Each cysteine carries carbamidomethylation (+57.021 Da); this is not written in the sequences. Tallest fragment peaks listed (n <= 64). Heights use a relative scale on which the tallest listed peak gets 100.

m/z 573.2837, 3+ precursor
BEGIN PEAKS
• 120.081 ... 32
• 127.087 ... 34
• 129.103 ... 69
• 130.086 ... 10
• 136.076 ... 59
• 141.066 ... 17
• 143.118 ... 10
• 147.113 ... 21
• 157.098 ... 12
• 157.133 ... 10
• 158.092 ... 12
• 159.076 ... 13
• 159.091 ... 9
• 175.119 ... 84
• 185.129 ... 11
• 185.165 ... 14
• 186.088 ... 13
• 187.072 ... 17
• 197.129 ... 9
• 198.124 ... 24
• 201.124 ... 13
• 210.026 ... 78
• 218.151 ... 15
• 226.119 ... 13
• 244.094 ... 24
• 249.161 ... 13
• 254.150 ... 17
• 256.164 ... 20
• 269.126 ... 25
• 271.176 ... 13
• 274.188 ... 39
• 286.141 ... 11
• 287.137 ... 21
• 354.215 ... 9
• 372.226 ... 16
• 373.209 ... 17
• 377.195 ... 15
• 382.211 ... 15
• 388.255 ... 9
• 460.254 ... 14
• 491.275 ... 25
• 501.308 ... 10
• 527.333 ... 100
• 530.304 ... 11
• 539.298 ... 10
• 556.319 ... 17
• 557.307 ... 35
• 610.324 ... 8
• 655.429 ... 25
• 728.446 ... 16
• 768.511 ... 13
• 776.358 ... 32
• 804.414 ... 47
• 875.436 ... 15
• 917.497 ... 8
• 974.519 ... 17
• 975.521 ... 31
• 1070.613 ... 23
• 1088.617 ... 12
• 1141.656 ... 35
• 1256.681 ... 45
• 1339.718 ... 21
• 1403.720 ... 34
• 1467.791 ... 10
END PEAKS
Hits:
- ADGAM[Oxidation]DAGNMLKPALAR: 98%
PTMs: oxidation on M5; Precursor error: +0.3 ppm; Explained intensity: 32%; Cleavages seen: 10 of 16; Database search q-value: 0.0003; Residues the ladder does not order: A1-D2, G8-M10, P13-A16
Ions assigned:
527.333: y5
175.119: y1
1256.681: y12
1141.656: y11
1403.720: y13
655.429: y6
244.094: b3
1070.613: y10
1339.718: y13-CH4SO
256.164: internal-ALA
187.072: b2
159.076: a2
768.511: y7
158.092: y1-NH3

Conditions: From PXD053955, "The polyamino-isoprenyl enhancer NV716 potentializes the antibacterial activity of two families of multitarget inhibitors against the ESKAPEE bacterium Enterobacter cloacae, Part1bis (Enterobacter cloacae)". The analysed material came from Enterobacter cloacae. Sample conditions: strain: ATCC 23355; material: cell lysate; extract: streptavidin enrichment of click-labelled proteins. Cleavage enzyme: trypsin. The mass spectrometer was Q Exactive Plus. The software merged each recognised isotope cluster into one peak at charge 1.